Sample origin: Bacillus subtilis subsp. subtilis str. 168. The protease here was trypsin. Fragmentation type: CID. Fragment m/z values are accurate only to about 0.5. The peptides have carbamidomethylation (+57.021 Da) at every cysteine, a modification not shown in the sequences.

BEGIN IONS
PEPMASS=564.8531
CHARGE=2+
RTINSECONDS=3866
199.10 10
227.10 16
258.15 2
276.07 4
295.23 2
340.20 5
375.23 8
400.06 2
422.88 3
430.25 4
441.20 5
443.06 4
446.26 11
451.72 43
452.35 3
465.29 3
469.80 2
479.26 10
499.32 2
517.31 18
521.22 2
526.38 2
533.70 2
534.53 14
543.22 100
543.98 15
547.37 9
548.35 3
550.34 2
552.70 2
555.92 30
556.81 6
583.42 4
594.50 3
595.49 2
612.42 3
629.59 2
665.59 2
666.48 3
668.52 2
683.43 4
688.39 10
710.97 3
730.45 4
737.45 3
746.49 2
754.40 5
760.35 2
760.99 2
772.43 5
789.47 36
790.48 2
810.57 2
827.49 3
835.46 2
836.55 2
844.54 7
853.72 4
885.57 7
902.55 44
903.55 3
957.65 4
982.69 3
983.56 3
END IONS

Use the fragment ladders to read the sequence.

Precursor: m/z 564.8531; charge: 2+; neutral mass: 1127.692 Da.

For the y series, read from the C-terminus and start from water plus a proton (19.018):
y2 276.07: +257.05 = possibly A + W, or C(+57.02) + P, or E + K/Q, or R + T
y3 375.23: +99.16 = V
y4 446.26: +71.03 = A
y5 517.31: +71.05 = A
y? 688.39: +171.08 = possibly G + N
y? 789.47: +101.08 = T
y? 902.55: +113.08 = L/I
Subtract the last y ion from the whole peptide (MH+): 226.15 = possibly E + P, or L/I + L/I

Start at 1.007 (a proton) and follow the b series from the N-terminus:
b2 227.10: +226.09 = possibly E + P, or L/I + L/I
b3 340.20: +113.10 = L/I
b4 441.20: +101.00 = T
b? 612.42: +171.22 = possibly G + N
b? 683.43: +71.01 = A
b? 754.40: +70.97 = A
b? 982.69: +228.29 = possibly D + L/I, or E + V, or M + P, or N + N
From the final b ion to the full peptide (MH+, water subtracted): 128.00 = K/Q

b 982.69 plus y 276.07 differs from the neutral mass plus two protons by 129.05 = E

The steps fix <gap 226.09>LT<gap 171.22>AAVE(K/Q), where a mass stands for residues that they leave open. Any L could be I.

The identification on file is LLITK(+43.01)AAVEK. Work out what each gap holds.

Gap 226.09 -> LL (226.168)
Gap 171.22 -> K(+43.01) (171.101)
Peptide mass: 1127.691 Da (calculated).

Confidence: 90%
What each peak is:
| m/z | ion |
|---|---|
| 199.10 | a2 |
| 227.10 | b2 |
| 276.07 | y2 |
| 340.20 | b3 |
| 375.23 | y3 |
| 441.20 | b4 |
| 446.26 | y4 |
| 451.72 | y8²⁺ |
| 517.31 | y5 |
| 555.92 | precursor-H2O²⁺ |
| 612.42 | b5 |
| 666.48 | b6-NH3 |
| 683.43 | b6 |
| 688.39 | y6 |
| 737.45 | b7-NH3 |
| 754.40 | b7 |
| 772.43 | y7-NH3 |
| 789.47 | y7 |
| 790.48 | y7 M+1 |
| 836.55 | b8-NH3 |
| 885.57 | y8-NH3 |
| 902.55 | y8 |
| 903.55 | y8 M+1 |
| 982.69 | b9 |